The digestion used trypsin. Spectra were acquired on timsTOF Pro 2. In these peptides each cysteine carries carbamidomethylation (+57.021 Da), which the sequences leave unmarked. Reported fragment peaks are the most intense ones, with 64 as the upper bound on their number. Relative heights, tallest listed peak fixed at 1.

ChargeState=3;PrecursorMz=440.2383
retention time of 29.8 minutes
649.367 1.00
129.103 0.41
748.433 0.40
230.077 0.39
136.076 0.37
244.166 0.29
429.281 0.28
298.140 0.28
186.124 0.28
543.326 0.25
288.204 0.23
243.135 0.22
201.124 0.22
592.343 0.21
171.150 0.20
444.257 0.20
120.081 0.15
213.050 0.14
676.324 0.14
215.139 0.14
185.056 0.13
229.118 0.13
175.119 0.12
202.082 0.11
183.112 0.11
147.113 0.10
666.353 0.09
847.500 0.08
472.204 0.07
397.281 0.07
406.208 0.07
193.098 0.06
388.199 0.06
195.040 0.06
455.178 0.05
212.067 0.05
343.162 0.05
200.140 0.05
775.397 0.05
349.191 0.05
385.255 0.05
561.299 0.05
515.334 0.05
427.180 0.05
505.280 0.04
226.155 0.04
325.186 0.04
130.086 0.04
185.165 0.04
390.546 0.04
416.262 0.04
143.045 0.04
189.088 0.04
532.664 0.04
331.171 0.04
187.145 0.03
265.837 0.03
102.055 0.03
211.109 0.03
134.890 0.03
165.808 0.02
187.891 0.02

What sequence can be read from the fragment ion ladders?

Neutral mass 1317.693 Da (precursor m/z 440.2383, 3+).

y ladder, read from the C-terminal end, beginning with water plus a proton (19.018):
y1 147.113: +128.095 = K
y2 244.166: +97.053 = P
y4 429.281: +185.115 = possibly G + K
y5 592.343: +163.062 = Y
y6 649.367: +57.024 = G
y7 748.433: +99.066 = V
y8 847.500: +99.067 = V
From: last y ion; to: whole peptide (MH+); difference: 471.20 = residues left unassigned

The b ladder begins at 1.007 (a proton) and is read from the N-terminus:
b2 230.077: +229.070 = possibly D + N
b3 343.162: +113.085 = L/I
b4 472.204: +129.042 = E

Sequence with mass gaps: <gap 229.070>LEVVGY<gap 185.115>PK. Any L could be I.

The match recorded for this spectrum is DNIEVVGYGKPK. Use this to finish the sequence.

Gap 229.070 -> DN (229.070)
Gap 185.115 -> GK (185.116)
Whole peptide: calculated 1317.693 Da, measured 1317.693.

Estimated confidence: 99%
What each peak is:
* 102.055 = immonium E
* 129.103 = y1-H2O+
* 130.086 = y1-NH3+
* 136.076 = immonium Y
* 147.113 = y1+
* 186.124 = internal GK
* 201.124 = internal EV-CO
* 202.082 = a2+
* 211.109 = internal EV-H2O
* 212.067 = b2-H2O+
* 213.050 = b2-NH3+
* 215.139 = internal IE-CO
* 226.155 = y2-H2O+
* 229.118 = internal EV
* 230.077 = b2+
* 243.135 = internal IE
* 244.166 = y2+
* 325.186 = y6++
* 343.162 = b3+
* 406.208 = internal GYGK
* 429.281 = y4+
* 455.178 = b4-NH3+
* 472.204 = b4+
* 592.343 = y5+
* 649.367 = y6+
* 748.433 = y7+
* 847.500 = y8+